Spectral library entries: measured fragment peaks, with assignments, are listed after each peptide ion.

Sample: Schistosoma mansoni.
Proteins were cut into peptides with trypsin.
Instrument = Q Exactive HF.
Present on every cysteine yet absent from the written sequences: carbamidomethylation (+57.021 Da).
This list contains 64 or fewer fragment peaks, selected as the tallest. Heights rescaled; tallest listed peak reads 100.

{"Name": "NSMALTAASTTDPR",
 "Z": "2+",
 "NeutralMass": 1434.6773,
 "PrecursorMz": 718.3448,
 "peakList": [[104.053, 11, "imm M"], [112.596, 1], [129.102, 2], [131.118, 1], [157.061, 2], [169.133, 2], [175.090, 1], [175.118, 8, "y1"], [202.082, 9, "b2"], [219.079, 1, "int. SM"], [255.145, 4, "y2-NH3"], [272.171, 100, "y2"], [290.116, 1, "int. SMA"], [305.127, 5, "a3"], [315.112, 5, "b3-H2O"], [316.096, 4, "b3-NH3"], [333.122, 16, "b3"], [347.167, 2], [370.172, 1, "y3-NH3"], [386.147, 1, "b4-H2O"], [402.319, 1], [402.355, 2], [402.385, 1], [404.160, 8, "b4"], [461.210, 1], [676.323, 7, "y6"], [747.363, 12, "y7"], [818.397, 11, "y8"], [819.028, 1], [875.434, 1], [919.446, 24, "y9"], [1032.529, 13, "y10"], [1103.561, 20, "y11"], [1222.111, 2], [1275.616, 2]]}
Estimated probability: 99%

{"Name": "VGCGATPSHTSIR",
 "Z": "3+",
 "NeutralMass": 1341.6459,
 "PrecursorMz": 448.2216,
 "peakList": [[99.745, 2], [101.071, 10], [102.055, 2], [110.071, 22, "imm H"], [112.604, 3], [114.591, 2], [129.102, 18, "a2"], [133.043, 20, "imm C(cam)"], [147.073, 2], [147.113, 2], [149.045, 2], [156.076, 10], [157.097, 8, "b2"], [166.060, 2], [169.052, 2], [175.119, 9, "y1"], [184.071, 8], [185.092, 2, "int. PS"], [199.373, 3], [199.384, 3], [201.032, 4], [209.039, 2], [212.102, 2, "int. GAT-H2O"], [218.059, 8, "int. GC"], [230.113, 2, "int. GAT"], [235.118, 3], [244.076, 2], [275.080, 9, "int. GCG"], [289.096, 8, "int. CGA"], [304.064, 2], [307.173, 4, "y5^2+"], [313.155, 2], [317.127, 3, "b3"], [325.635, 2], [350.690, 3, "y6^2+"], [360.028, 11], [375.234, 3, "y3"], [399.216, 8, "y7^2+"], [415.192, 2], [430.242, 3], [450.239, 2], [467.248, 2], [476.283, 14, "y4"], [501.277, 14], [513.768, 4, "y10^2+"], [557.222, 2], [588.308, 2], [590.754, 2], [593.943, 2], [613.336, 5, "y5"], [641.371, 4], [670.176, 3], [700.373, 19, "y6"], [712.445, 6], [721.042, 21], [723.043, 37], [740.435, 4], [779.414, 4, "y7-H2O"], [797.424, 100, "y7"], [898.471, 18, "y8"], [969.512, 4, "y9"], [1026.530, 17, "y10"], [1108.370, 4], [1115.434, 3]]}
Estimated probability: 99%